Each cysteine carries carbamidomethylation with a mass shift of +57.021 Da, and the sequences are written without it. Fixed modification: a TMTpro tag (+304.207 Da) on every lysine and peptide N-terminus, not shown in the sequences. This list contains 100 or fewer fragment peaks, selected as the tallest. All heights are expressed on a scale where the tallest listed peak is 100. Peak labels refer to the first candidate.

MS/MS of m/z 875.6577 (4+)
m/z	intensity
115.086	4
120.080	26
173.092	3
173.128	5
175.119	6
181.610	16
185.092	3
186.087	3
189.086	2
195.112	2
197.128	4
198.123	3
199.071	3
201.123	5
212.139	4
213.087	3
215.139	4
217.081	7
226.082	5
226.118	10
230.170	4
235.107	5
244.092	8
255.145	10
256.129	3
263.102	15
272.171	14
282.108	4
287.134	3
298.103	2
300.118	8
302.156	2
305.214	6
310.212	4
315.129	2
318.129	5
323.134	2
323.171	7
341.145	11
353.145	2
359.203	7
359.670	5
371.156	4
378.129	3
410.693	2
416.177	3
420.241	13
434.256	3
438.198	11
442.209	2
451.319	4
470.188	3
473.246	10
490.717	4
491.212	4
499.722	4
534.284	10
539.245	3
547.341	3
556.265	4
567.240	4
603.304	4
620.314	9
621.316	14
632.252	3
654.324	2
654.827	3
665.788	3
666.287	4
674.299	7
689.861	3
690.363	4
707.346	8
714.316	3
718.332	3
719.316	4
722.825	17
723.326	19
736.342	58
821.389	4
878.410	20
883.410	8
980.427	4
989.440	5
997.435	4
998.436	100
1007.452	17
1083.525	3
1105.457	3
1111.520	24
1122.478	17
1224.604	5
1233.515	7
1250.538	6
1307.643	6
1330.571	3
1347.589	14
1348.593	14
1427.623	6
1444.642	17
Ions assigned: 120.08 = immonium F; 173.09 = int. TA; 173.13 = int. TV-CO; 175.12 = y(1)+; 185.09 = int. SP; 186.09 = int. AN; 189.09 = int. SE-CO; 195.11 = int. PP; 197.13 = int. LT-H2O; 198.12 = int. PQ-CO; 199.07 = int. SE-H2O; 201.12 = int. TV; 215.14 = int. LT; 217.08 = int. SE; 226.08 = int. NE-H2O; 226.12 = int. PQ; 235.11 = int. SF; 244.09 = int. NE; 255.15 = y(2)-NH3+; 263.10 = int. DF; 272.17 = y(2)+; 287.13 = int. TAN; 300.12 = int. SET-H2O; 305.21 = intact tag; 315.13 = int. ANE; 318.13 = int. SET; 323.13 = int. NEP-H2O; 323.17 = int. PPQ; 341.15 = int. NEP; 359.20 = y(3)+; 378.13 = int. DFD; 416.18 = int. ETAN; 420.24 = b(1)+; 438.20 = int. NEPP; 470.19 = int. PQDE; 473.25 = y(4)+; 491.21 = int. DFDL; 534.28 = b(2)+; 567.24 = int. PPQDE; 603.30 = b(3)-H2O+; 620.31 = y(5)+; 621.32 = b(3)+; 665.79 = y(12)-NH3++; 666.29 = y(12)-NH3++ 13C; 674.30 = y(12)++; 707.35 = y(6)+; 714.32 = y(13)-NH3++; 718.33 = b(4)-H2O+; 719.32 = b(4)-NH3+; 722.83 = y(13)++; 723.33 = y(13)++ 13C; 736.34 = b(4)+; 821.39 = y(7)+; 878.41 = y(8)+; 883.41 = b(5)+; 980.43 = b(6)-H2O+; 989.44 = y(9)-H2O+; 998.44 = b(6)+; 1007.45 = y(9)+; 1083.53 = a(7)+; 1105.46 = y(10)-NH3+; 1111.52 = b(7)+; 1122.48 = y(10)+; 1224.60 = b(8)+; 1233.52 = y(11)-NH3+; 1250.54 = y(11)+; 1307.64 = b(9)-H2O+; 1330.57 = y(12)-NH3+; 1347.59 = y(12)+; 1348.59 = y(12)+ 13C; 1427.62 = y(13)-NH3+; 1444.64 = y(13)+
First choice: DNSDFDLLTVSETANEPPQDEGNSFNSPR
Probability: 0.99
Close rivals: none in contention
Chemical formula: C141[13C]7H224N38[15N]2O58
Theoretical neutral mass: 3498.5984 Da
Error: +0.9 ppm
Intensity explained: 87%
Bond coverage: 21 of 28
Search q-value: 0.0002
Source protein: Eukaryotic translation initiation factor 3 subunit D (EIF3D, O15371)
Location: 282-310
Taxon: Homo sapiens
Residues the ladder does not order: T9-E16

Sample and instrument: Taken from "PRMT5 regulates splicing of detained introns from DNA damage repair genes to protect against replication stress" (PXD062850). Sample source (organism): Homo sapiens. The sample: material: Merkel cell carcinoma cells. Peptides were generated by digestion with trypsin. The fragmentation method was HCD, and the measurements were made on Orbitrap Eclipse.